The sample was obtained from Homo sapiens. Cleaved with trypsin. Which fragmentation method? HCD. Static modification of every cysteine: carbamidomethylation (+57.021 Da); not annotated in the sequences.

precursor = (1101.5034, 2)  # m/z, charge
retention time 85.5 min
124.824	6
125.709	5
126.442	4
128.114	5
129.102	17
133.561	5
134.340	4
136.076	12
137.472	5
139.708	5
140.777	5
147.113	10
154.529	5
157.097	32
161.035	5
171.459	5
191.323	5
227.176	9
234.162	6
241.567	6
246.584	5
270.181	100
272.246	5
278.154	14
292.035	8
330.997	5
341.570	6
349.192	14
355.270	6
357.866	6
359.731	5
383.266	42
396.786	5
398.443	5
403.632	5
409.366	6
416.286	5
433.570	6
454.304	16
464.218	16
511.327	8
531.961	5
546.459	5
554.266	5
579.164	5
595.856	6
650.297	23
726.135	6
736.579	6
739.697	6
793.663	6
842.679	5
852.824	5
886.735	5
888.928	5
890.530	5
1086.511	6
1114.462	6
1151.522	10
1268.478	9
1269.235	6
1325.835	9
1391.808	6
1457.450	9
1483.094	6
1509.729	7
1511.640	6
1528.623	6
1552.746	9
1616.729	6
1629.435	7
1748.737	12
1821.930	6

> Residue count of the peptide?
18 residues long.

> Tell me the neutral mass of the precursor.
2200.992 Da, i.e. (m/z − 1.00728) × 2.

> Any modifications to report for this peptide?
Yes. What should be reported: carbamylation on the N-terminus.

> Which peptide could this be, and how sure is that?
(+43.01)-LLLAGYDDFNCNIWDAMK
Match probability: 0.99
Alternatives: none close

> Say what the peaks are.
{"a1": 129.102, "immonium Y": 136.076, "y1": 147.113, "b1": 157.097, "internal-LL": 227.176, "b2": 270.181, "y2": 278.154, "y3": 349.192, "a3": 355.270, "b3": 383.266, "b4": 454.304, "y4": 464.218, "b5": 511.327, "y5": 650.297, "y12": 1528.623}

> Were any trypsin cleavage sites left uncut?
Count: 0.